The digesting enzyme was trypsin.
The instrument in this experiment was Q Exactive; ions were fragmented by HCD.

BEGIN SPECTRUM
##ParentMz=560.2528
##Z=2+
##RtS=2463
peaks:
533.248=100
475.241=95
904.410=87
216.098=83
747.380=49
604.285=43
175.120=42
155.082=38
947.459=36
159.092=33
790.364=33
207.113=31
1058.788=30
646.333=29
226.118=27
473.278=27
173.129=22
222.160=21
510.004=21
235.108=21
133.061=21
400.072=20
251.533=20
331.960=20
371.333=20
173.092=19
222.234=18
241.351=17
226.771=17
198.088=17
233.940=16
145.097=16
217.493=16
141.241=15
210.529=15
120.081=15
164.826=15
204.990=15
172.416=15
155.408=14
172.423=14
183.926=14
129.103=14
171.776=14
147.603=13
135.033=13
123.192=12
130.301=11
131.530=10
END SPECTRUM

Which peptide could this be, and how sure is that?
NTNWEGGWR (confidence 99%)

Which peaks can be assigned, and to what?
* 175.120 = y1
* 475.241 = y4
* 604.285 = y5
* 790.364 = y6
* 904.410 = y7
* 216.098 = b2
* 198.088 = b2-H2O
* 159.092 = imm W

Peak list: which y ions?
y1, y4, y5, y6 and y7.

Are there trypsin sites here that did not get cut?
No.

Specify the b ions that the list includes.
b2.